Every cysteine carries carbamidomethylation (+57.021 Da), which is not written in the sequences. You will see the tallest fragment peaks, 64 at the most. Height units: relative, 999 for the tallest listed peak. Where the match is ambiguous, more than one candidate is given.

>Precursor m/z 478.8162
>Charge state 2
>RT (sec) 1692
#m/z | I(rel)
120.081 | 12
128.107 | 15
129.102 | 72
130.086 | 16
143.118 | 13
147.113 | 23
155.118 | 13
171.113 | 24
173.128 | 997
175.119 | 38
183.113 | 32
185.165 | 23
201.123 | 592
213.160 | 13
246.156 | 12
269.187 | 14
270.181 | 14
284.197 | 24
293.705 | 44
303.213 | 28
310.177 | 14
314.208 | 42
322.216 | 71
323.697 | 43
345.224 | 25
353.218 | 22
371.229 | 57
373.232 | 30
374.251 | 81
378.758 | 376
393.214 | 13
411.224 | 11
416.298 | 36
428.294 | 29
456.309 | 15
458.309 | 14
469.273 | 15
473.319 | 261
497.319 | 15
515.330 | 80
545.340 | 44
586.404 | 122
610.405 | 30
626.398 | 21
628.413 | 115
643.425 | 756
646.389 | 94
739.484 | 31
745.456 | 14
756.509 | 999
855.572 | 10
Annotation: y1 +K 147.113; y2 +R 303.213; y3 +A 374.251; y4 +V 473.319; y5 +I 586.404; y5++ 293.705; y6 +G 643.425; y6++ 322.216; y7 +L 756.509; y7++ 378.758; y8 +V 855.572; y8++ 428.294; b2 +TV 201.123; b3 +L 314.208; b4 +G 371.229; y1-H2O 129.102; y1-NH3 130.086; y6-NH3 626.398; y7-NH3 739.484; b2-H2O 183.113; b4-H2O 353.218; a2 173.128; internal LG-CO 143.118; internal LG 171.113; internal VL-CO 185.165; internal VL 213.160; internal VLG 270.181; internal LGI 284.197
Putative peptide: TVLGIVARK
Est. probability: 0.99
Not ruled out: none in contention
Elemental formula: C43H81N13O11; Calculated mass: 955.6179 Da; Bonds covered: 8 of 8

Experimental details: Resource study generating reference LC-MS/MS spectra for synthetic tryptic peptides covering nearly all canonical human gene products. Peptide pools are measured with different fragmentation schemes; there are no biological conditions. Recorded for this sample: run type: standard. Fragmented by HCD. No biological sample was used; the peptides were synthesised.